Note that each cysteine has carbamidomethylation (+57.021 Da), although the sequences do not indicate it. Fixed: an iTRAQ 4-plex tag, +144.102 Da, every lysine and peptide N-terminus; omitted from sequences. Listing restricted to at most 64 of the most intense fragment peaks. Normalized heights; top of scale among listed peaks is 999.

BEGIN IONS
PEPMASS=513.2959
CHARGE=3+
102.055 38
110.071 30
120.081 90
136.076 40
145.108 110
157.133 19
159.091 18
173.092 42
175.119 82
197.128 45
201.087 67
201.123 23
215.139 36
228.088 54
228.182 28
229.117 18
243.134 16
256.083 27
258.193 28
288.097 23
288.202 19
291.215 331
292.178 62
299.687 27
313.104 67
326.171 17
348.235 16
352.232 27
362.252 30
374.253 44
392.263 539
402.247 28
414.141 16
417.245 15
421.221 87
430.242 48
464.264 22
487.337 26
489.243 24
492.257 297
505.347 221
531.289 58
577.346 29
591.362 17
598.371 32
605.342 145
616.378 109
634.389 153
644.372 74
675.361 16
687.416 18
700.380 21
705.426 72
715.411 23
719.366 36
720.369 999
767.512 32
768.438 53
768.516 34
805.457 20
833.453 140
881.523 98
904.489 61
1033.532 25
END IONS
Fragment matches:
291.215	y1 +K
392.263	y2 +T
505.347	y3 +L
634.389	y4 +E
705.426	y5 +A
292.178	b1 +F
421.221	b2 +E
492.257	b3 +A
605.342	b4 +L
720.369	b5 +D
833.453	b6 +L
904.489	b7 +A
1033.532	b8 +E
374.253	y2-H2O
487.337	y3-H2O
616.378	y4-H2O
687.416	y5-H2O
464.264	a3
577.346	a4
805.457	a6
173.092	EA-CO internal
197.128	LT-H2O internal
201.087	EA internal
201.123	LD-CO internal
215.139	LT internal
229.117	LD internal
243.134	EL internal
102.055	imm. E
120.081	imm. F
145.108	intact tag
Putative peptide: FEALDLAELTK
Match confidence: 99%
Mods: only the fixed ones | Theoretical neutral mass: 1536.8643 Da | Precursor error: +1.0 ppm | Explained intensity: 77% | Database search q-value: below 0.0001 | Source protein: FUN14 domain-containing protein 2 (Fundc2, Q9D6K8) | Protein positions: 13-23 | Organism: Mus musculus

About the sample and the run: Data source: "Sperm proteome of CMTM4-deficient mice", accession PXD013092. This one is from Mus musculus. Sample details: material: sperm; itraq mix: Cmtm4 knockout and wild type. Peptides were generated by digestion with trypsin. Note that the instrument was Q Exactive.